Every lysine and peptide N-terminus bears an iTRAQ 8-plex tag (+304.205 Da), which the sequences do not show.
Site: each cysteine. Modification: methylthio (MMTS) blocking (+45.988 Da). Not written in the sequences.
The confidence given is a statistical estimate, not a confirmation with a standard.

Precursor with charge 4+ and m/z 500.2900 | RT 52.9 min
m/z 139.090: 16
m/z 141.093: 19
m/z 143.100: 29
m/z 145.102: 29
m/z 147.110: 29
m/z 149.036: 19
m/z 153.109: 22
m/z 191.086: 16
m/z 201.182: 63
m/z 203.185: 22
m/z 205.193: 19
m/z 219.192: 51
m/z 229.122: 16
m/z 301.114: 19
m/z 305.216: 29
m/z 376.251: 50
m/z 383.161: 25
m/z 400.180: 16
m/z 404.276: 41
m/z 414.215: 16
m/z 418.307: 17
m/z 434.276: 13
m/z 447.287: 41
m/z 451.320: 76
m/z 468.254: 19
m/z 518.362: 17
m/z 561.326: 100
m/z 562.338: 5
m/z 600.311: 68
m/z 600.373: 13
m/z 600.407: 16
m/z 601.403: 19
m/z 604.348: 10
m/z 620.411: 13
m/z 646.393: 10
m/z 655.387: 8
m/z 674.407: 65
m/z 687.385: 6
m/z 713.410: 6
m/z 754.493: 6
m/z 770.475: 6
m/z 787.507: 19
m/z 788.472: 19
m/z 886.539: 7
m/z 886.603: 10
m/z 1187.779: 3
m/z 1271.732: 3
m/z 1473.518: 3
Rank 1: AANILVGENLVCK
Assignment confidence: firm
Formula: C73[13C]14H152N22[15N]2O24S2
Calculated mass: 1997.1263 Da
Explained intensity: 43%
Order not fixed by the main ion series: V6-V11
Marked peaks: b3 = 561.33 | y1 = 451.32 | y2 = 600.31 | b4 = 674.41 | b1 = 376.25 | b2 = 447.29 | whole tag = 305.22 | b5 = 787.51 | GEN internal = 301.11 | VGEN internal = 400.18 | b5-NH3 = 770.48

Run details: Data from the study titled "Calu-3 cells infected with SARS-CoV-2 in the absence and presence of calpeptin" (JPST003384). Sample origin: Homo sapiens. Conditions of this sample: strain: Calu-3; material: cells. Peptides were generated by digestion with trypsin. The data come from TripleTOF 5600.